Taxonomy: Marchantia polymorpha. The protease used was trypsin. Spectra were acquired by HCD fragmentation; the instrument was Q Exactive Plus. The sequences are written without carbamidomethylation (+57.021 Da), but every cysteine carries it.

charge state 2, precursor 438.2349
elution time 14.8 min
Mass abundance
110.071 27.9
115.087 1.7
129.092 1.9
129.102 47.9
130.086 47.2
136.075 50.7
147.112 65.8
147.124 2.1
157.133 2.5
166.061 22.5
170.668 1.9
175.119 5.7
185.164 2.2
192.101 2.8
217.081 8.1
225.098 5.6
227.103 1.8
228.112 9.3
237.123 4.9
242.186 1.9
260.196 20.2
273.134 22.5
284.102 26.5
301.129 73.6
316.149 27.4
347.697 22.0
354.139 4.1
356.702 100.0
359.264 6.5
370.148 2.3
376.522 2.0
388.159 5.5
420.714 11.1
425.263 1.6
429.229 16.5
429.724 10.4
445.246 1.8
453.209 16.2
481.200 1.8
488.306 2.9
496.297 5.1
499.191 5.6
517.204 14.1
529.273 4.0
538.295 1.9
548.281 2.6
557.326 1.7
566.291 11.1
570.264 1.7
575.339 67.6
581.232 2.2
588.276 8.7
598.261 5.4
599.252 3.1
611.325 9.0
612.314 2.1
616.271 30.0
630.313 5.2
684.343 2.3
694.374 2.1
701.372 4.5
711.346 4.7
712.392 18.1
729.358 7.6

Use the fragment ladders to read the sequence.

Given a precursor m/z of 438.2349 and a charge of 2+, the neutral mass equals 874.455 Da.

The y ladder begins at 19.018 (water plus a proton) and is read from the C-terminus:
y1 147.112: +128.094 = K
y2 260.196: +113.084 = L/I
y3 359.264: +99.068 = V
y4 488.306: +129.042 = E
y5 575.339: +87.033 = S
y6 712.392: +137.053 = H
Whole peptide (MH+) minus the last y ion: 163.07 = Y

b series (read from the N-terminus; start 1.007, a proton):
b2 301.129: +300.122 = maybe H + Y, or N + W; order not shown
b3 388.159: +87.030 = S
b4 517.204: +129.045 = E
b5 616.271: +99.067 = V
b6 729.358: +113.087 = L/I
The last b ion falls 128.09 short of MH+ minus water, which corresponds to K

Record: peptide YHSEVIK, matched; mass 874.455 Da, calculated. The ladders do not distinguish L from I.

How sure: 99%
Marked peaks:
mz,ion
110.071,immonium H
129.102,y1-H2O
130.086,y1-NH3
136.075,immonium Y
147.112,y1
217.081,int SE
225.098,int HS
242.186,y2-H2O
260.196,y2
273.134,a2
301.129,b2
316.149,int SEV
347.697,y6-H2O²⁺
354.139,int HSE
356.702,y6²⁺
359.264,y3
370.148,b3-H2O
388.159,b3
429.229,p-H2O²⁺
429.724,p-NH3²⁺
453.209,int HSEV
488.306,y4
499.191,b4-H2O
517.204,b4
557.326,y5-H2O
575.339,y5
588.276,a5
598.261,b5-H2O
616.271,b5
711.346,b6-H2O
712.392,y6
729.358,b6